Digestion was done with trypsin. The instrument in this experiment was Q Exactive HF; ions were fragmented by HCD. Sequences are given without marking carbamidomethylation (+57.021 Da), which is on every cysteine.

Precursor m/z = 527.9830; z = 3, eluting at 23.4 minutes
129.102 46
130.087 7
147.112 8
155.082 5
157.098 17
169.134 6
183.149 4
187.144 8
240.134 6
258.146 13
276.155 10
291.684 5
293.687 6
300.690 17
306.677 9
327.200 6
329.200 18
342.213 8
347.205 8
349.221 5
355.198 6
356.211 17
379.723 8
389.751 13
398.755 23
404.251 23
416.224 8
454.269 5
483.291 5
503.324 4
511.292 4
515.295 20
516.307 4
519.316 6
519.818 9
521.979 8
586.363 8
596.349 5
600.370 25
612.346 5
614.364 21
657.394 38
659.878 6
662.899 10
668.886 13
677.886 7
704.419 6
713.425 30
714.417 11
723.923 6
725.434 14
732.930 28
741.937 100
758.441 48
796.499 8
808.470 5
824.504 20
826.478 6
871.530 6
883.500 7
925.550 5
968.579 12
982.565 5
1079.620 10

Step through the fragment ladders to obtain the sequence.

The uncharged mass of the precursor at m/z 527.9830 (3+) is 1580.927 Da.

y ions, from the C-terminus, starting at water plus a proton (19.018):
y1 147.112: +128.094 = K
y2 276.155: +129.043 = E
y3 404.251: +128.096 = K
y4 503.324: +99.073 = V
y5 600.370: +97.046 = P
y6 657.394: +57.024 = G
y7 758.441: +101.047 = T
y8 871.530: +113.089 = L/I
y9 968.579: +97.049 = P
From the final y ion to the full peptide (MH+): 613.36 = an unassigned stretch

b series read N-terminus first; origin at a proton (1.007):
b(n) 157.098: +156.091 = a gap that may be R, or G + V (this step gives no order)
b(n) 258.146: +101.048 = T
b(n) 515.295: +257.149 = a gap that may be E + K, or R + T (this step gives no order)
b(n) 614.364: +99.069 = V
b(n) 824.504: +210.140 = a gap that may be L/I + P (this step gives no order)
b(n) 925.550: +101.046 = T
b(n) 982.565: +57.015 = G
b(n) 1079.620: +97.055 = P

Together the steps give <gap 156.091>T<gap 257.149>VPLTGPVKEK, with each open stretch written as its mass. Any L could be I.

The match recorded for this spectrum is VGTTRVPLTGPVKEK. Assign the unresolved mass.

- VG: calculated 156.090, observed 156.091
- TR: calculated 257.149, observed 257.149
Its calculated mass is 1580.925 Da, and the precursor gives 1580.927.

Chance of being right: 99%
Ion assignments: {"147.112": "y1", "276.155": "y2", "404.251": "y3", "503.324": "y4", "600.370": "y5", "300.690": "y5++", "657.394": "y6", "329.200": "y6++", "758.441": "y7", "379.723": "y7++", "871.530": "y8", "968.579": "y9", "662.899": "y12++", "713.425": "y13++", "741.937": "y14++", "157.098": "b2", "258.146": "b3", "515.295": "b5", "614.364": "b6", "356.211": "b7++", "824.504": "b8", "925.550": "b9", "982.565": "b10", "1079.620": "b11", "130.087": "y1-NH3", "291.684": "y5-H2O++", "704.419": "y13-H2O++", "732.930": "y14-H2O++", "240.134": "b3-H2O", "596.349": "b6-H2O", "347.205": "b7-H2O++", "454.269": "b9-H2O++", "129.102": "a2", "796.499": "a8", "521.979": "p-H2O+++", "155.082": "GP internal", "355.198": "TGPV internal", "416.224": "GTTR internal"}